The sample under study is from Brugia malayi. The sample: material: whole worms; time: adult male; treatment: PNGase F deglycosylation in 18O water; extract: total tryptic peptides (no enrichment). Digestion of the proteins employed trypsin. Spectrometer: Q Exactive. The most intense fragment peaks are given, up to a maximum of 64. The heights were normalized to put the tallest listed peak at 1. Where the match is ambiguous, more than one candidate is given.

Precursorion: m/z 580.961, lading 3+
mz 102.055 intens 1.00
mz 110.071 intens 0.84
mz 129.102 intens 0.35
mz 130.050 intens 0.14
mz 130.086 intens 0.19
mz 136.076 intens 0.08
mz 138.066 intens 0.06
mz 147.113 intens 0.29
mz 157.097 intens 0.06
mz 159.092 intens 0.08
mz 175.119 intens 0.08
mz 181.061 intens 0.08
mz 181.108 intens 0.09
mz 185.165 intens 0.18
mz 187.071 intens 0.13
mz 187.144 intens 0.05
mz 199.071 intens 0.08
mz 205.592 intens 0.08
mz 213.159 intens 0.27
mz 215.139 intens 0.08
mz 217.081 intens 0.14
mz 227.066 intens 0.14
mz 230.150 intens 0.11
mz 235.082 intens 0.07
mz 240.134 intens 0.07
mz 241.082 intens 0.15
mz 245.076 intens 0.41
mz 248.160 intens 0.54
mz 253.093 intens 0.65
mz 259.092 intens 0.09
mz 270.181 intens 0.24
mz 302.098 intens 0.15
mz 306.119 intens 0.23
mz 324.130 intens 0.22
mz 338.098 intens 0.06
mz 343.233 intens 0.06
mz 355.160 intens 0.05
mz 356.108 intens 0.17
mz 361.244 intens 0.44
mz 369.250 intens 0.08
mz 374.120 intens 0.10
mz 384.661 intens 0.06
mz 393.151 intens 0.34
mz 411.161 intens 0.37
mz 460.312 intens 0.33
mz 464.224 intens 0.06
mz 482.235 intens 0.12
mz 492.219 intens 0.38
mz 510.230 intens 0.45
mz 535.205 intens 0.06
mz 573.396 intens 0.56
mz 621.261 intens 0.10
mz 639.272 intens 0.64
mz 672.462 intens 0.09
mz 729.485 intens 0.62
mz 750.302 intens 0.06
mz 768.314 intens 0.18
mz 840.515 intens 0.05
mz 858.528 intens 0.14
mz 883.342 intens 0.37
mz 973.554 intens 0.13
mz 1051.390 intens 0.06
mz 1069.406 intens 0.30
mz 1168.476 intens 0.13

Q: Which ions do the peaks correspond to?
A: y1 +K at 147.113; y2 +T at 248.160; y3 +L at 361.244; y4 +V at 460.312; y5 +L at 573.396; y6 +V at 672.462; y7 +G at 729.485; y8 +E at 858.528; y9 +D at 973.554; b2 +HD at 253.093; b3 +A at 324.130; b4 +S at 411.161; b5 +V at 510.230; b6 +E at 639.272; b7 +E at 768.314; b7++ at 384.661; b8 +D at 883.342; b10 +EG at 1069.406; b10++ at 535.205; b11 +V at 1168.476; y1-H2O at 129.102; y1-NH3 at 130.086; y2-H2O at 230.150; y3-H2O at 343.233; y8-H2O at 840.515; b2-H2O at 235.082; b3-H2O at 306.119; b4-H2O at 393.151; b5-H2O at 492.219; b6-H2O at 621.261; b7-H2O at 750.302; b10-H2O at 1051.390; a5 at 482.235; int. GV at 157.097; int. VL-CO at 185.165; int. DA at 187.071; int. LT-CO at 187.144; int. VL at 213.159; int. LT at 215.139; int. ED-CO at 217.081; int. ED-H2O at 227.066; int. EE-H2O at 241.082; int. ED at 245.076; int. EE at 259.092; int. GVL at 270.181; int. DEG at 302.098; int. EED-H2O at 356.108; int. GVLV at 369.250; int. EED at 374.120; immonium E at 102.055; immonium H at 110.071

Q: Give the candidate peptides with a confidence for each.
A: HDASVEEDEGVLVLTK
Certainty: firm